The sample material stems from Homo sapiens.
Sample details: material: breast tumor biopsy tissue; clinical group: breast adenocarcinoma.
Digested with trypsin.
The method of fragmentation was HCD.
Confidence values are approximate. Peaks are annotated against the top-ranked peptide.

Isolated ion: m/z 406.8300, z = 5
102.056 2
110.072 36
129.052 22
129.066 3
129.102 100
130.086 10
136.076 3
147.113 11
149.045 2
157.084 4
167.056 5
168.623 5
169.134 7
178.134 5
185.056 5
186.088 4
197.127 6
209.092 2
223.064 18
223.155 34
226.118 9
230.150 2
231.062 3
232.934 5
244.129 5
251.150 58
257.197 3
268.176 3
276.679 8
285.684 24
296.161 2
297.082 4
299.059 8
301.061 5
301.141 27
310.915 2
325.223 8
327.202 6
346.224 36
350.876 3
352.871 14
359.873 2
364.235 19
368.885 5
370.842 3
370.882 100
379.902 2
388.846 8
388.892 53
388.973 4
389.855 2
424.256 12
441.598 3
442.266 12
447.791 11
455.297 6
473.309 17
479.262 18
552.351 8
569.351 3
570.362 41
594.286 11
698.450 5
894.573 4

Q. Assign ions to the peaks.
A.
mz,ion
110.07,immonium H
129.10,y1-H2O+
130.09,y1-NH3+
147.11,y1+
169.13,int PV-CO
186.09,int GQ
197.13,int PV
223.16,a2+
230.15,int TK
231.06,int DD
244.13,int DK
251.15,b2+
257.20,y2-H2O+
276.68,y5-H2O++
285.68,y5++
296.16,int PPT
325.22,int KPV
327.20,int PTK
346.22,b3-H2O+
364.24,b3+
379.90,y10+++
424.26,int KPPT
441.60,y12+++
447.79,y8++
455.30,y4-H2O+
473.31,y4+
479.26,b4+
552.35,y5-H2O+
569.35,y10++
570.36,y5+
594.29,b5+
698.45,y6+
894.57,y8+

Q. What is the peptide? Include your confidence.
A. HLLDDNGQDKPVKPPTKK
Probability correct: 90%